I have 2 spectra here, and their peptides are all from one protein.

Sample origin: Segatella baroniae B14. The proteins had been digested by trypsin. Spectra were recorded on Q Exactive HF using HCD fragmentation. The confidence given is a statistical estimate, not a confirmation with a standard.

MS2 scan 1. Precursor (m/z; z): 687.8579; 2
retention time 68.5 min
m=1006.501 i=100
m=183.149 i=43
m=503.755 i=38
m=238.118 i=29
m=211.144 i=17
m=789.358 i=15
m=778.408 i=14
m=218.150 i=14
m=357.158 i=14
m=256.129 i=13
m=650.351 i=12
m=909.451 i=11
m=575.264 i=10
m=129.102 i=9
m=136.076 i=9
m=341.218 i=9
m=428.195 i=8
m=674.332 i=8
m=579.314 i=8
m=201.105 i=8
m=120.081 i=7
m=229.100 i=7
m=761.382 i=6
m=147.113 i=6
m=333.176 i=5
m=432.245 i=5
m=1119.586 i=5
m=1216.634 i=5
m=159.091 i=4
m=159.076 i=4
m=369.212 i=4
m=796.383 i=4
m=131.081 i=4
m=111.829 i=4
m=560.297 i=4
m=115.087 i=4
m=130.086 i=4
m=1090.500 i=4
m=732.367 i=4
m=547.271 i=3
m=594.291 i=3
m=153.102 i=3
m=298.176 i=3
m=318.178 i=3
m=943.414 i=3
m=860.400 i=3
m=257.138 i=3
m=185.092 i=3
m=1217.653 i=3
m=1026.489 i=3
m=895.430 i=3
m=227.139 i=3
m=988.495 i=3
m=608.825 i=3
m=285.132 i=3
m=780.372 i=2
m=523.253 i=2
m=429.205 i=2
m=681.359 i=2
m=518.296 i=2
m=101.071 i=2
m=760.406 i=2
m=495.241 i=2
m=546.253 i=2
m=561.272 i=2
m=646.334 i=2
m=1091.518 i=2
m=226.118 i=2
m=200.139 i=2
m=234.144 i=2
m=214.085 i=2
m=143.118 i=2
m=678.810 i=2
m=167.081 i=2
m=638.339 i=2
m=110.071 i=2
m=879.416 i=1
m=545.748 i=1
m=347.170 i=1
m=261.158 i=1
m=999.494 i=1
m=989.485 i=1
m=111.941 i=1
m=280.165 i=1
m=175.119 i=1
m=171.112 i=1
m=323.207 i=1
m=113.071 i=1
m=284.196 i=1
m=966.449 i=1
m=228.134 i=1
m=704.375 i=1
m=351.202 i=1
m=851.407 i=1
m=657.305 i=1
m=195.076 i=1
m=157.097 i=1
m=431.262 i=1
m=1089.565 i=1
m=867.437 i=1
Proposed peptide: ASPLPMQAFVDAK
Probability: 0.99
Fragment assignments: 101.071 (immonium Q); 120.081 (immonium F); 129.102 (y1-H2O); 130.086 (y1-NH3); 131.081 (a2); 147.113 (y1); 157.097 (internal SP-CO); 159.076 (b2); 167.081 (internal SP-H2O); 183.149 (internal PL-CO); 185.092 (internal SP); 200.139 (y2-H2O); 201.105 (internal PM-CO); 211.144 (internal PL); 218.150 (y2); 228.134 (a3); 229.100 (internal PM); 238.118 (b3-H2O); 256.129 (b3); 280.165 (internal SPL-H2O); 298.176 (internal SPL); 318.178 (internal AFV); 333.176 (y3); 341.218 (a4); 347.170 (internal QAF); 351.202 (b4-H2O); 357.158 (internal PMQ); 369.212 (b4); 428.195 (internal PMQA); 432.245 (y4); 495.241 (y9-NH3 2+); 503.755 (y9 2+); 560.297 (y10 2+); 575.264 (internal PMQAF); 579.314 (y5); 608.825 (y11 2+); 650.351 (y6); 674.332 (internal PMQAFV); 760.406 (y7-H2O); 761.382 (y7-NH3); 778.408 (y7); 909.451 (y8); 988.495 (y9-H2O); 1006.501 (y9); 1119.586 (y10); 1216.634 (y11)

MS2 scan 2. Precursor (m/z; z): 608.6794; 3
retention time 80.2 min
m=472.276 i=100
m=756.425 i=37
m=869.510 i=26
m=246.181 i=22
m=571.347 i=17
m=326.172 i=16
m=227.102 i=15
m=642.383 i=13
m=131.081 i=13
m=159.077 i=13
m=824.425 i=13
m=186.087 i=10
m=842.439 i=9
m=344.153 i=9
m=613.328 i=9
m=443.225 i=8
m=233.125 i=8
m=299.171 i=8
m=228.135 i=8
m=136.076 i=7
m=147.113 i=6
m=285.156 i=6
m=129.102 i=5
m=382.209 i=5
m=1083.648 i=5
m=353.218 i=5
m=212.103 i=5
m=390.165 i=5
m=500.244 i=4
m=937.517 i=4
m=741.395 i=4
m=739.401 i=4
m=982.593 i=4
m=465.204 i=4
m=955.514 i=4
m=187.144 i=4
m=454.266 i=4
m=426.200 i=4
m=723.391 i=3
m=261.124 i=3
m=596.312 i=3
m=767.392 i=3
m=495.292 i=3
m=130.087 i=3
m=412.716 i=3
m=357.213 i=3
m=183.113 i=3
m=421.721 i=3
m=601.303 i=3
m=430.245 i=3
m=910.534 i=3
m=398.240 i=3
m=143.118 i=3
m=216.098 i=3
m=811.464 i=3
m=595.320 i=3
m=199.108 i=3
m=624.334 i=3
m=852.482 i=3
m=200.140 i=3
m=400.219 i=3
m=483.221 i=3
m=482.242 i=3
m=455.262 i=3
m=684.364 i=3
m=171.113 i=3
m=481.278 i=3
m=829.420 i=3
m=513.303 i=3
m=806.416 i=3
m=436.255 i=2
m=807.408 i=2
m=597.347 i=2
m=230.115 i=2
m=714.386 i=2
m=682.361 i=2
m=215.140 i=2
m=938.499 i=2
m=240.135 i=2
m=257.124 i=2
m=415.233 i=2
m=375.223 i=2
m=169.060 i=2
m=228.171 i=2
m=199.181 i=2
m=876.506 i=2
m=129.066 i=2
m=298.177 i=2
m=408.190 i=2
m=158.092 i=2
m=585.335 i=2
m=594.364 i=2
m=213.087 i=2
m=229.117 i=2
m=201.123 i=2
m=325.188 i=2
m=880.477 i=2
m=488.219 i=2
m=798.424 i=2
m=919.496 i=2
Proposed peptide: SAGQVGIQTLLNAVPEVK
Probability: 0.99
Fragment assignments: 129.066 (internal AG); 129.102 (y1-H2O); 130.087 (y1-NH3); 131.081 (a2); 143.118 (internal GI-CO); 147.113 (y1); 158.092 (internal GQ-CO); 159.077 (b2); 171.113 (internal GI); 186.087 (internal GQ); 187.144 (internal TL-CO); 199.108 (internal PE-CO); 200.140 (internal QV-CO); 201.123 (internal EV-CO); 212.103 (internal QT-H2O); 215.140 (internal TL); 216.098 (b3); 227.102 (internal PE); 228.135 (internal QV); 228.171 (y2-H2O); 229.117 (internal EV); 230.115 (internal QT); 246.181 (y2); 257.124 (internal AGQ); 285.156 (internal GQV); 299.171 (internal GIQ); 326.172 (internal VPE); 344.153 (b4); 357.213 (y3-H2O); 375.223 (y3); 382.209 (internal NAVP); 398.240 (internal QVGI); 400.219 (internal GIQT); 415.233 (a5); 426.200 (b5-NH3); 443.225 (b5); 454.266 (y4-H2O); 472.276 (y4); 482.242 (b6-H2O); 483.221 (b6-NH3); 500.244 (b6); 571.347 (y5); 585.335 (a7); 595.320 (b7-H2O); 596.312 (b7-NH3); 597.347 (y11-H2O 2+); 613.328 (b7); 642.383 (y6); 739.401 (y7-NH3); 741.395 (b8); 756.425 (y7); 824.425 (b9-H2O); 842.439 (b9); 852.482 (y8-NH3); 869.510 (y8); 937.517 (b10-H2O); 938.499 (b10-NH3); 955.514 (b10); 982.593 (y9); 1083.648 (y10)

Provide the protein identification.
Putative L-asparaginase (PBR_1713, D8DV97).

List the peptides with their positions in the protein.
SAGQVGIQTLLNAVPEVK (47-64), ASPLPMQAFVDAK (247-259).

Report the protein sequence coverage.
31 of 350 residues (9%).